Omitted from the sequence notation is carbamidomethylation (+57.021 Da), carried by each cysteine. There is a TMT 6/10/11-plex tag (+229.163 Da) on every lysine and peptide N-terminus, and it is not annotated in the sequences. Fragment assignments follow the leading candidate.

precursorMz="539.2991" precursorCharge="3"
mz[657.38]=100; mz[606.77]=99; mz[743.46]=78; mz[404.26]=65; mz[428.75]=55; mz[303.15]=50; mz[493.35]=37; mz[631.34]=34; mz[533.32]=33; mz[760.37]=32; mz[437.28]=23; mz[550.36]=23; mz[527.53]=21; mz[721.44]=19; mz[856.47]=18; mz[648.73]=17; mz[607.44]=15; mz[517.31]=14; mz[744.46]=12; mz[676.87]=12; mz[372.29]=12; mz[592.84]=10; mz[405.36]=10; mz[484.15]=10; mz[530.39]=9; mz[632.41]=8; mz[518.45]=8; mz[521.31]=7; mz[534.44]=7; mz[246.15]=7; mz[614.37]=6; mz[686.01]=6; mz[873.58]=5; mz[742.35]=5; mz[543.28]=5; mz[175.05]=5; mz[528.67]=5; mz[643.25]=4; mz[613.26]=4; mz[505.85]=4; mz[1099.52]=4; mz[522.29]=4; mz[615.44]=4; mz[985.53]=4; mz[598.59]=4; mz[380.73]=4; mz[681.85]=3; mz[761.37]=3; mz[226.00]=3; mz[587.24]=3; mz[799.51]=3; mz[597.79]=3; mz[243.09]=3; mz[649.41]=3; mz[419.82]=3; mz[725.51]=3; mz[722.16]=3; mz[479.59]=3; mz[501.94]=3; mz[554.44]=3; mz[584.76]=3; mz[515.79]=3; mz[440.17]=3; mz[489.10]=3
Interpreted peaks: 175.05 = y1, 246.15 = y2, 303.15 = y3, 404.26 = y4, 517.31 = y5, 631.34 = y6, 760.37 = y7, 380.73 = y7²⁺, 873.58 = y8, 437.28 = y8²⁺, 501.94 = y9²⁺, 543.28 = b3, 614.37 = b4, 743.46 = b5, 856.47 = b6, 428.75 = b6²⁺, 985.53 = b7, 493.35 = b7²⁺, 1099.52 = b8, 550.36 = b8²⁺, 606.77 = b9²⁺, 657.38 = b10²⁺, 686.01 = b11²⁺, 721.44 = b12²⁺, 742.35 = y7-H2O, 592.84 = y11-H2O²⁺, 419.82 = b6-H2O²⁺, 597.79 = b9-H2O²⁺, 676.87 = b11-H2O²⁺, 533.32 = precursor-H2O³⁺, 405.36 = y4+i, 632.41 = y6+i, 744.46 = b5+i, 761.37 = y7+i
Top candidate: IAEAEIENLTGAR [confident, 99%]
Mods: only the fixed ones | Mass error: -1.6 ppm | Matched intensity: 82% | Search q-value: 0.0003 | Protein match: Deubiquitinase OTUD6B (OTUD6B, Q8N6M0)

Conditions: Sample source (organism): Homo sapiens. Experimental condition: fraction: 18. The proteins had been digested by trypsin. The measurements used Orbitrap Fusion Lumos as the mass spectrometer and CID for fragmentation. MS2 resolution: low (0.5 m/z tolerance).